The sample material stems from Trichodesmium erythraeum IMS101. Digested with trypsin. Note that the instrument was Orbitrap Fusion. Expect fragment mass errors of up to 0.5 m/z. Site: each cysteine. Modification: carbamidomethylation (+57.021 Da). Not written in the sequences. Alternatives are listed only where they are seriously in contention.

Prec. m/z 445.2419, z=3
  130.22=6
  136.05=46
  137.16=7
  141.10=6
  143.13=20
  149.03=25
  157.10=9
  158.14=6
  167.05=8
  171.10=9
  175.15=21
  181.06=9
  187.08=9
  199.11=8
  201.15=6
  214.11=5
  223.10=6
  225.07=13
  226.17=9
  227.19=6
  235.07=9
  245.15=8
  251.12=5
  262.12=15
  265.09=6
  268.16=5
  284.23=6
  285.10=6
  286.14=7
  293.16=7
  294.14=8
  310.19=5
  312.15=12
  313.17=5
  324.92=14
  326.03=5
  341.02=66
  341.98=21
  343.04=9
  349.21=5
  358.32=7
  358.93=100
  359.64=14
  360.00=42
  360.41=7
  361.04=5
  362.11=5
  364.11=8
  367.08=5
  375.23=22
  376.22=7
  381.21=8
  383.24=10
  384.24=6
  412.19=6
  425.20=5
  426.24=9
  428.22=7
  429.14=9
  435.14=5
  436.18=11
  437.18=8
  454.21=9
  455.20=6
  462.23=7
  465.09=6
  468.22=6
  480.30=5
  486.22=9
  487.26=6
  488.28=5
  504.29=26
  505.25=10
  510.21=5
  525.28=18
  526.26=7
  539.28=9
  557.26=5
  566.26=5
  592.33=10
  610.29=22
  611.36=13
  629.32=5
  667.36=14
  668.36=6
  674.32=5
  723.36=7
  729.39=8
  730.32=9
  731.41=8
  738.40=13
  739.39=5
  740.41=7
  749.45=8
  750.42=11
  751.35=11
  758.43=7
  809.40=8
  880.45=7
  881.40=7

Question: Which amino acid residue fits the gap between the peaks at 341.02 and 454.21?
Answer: The gap amounts to 113.19; the matching residue is leucine or isoleucine (L/I) at residue mass 113.08.

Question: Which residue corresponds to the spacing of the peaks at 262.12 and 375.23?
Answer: Gap: 113.11 | Match: leucine or isoleucine (L/I) | Residue mass: 113.08

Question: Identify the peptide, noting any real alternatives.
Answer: AAPTLAAAYEISR, 99%

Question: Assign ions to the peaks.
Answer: Y immonium = 136.05, b2 = 143.13, y1-18 = 157.10, y1 = 175.15, y2-17 = 245.15, y2 = 262.12, b4 = 341.02, y3 = 375.23, y3 13C = 376.22, a5 = 426.24, b5 = 454.21, y4-18 = 486.22, y4 = 504.29, y4 13C = 505.25, b6 = 525.28, b6 13C = 526.26, y5 or b8 = 667.36, y6 = 738.40, y6 13C = 739.39, y7 = 809.40, y8 = 880.45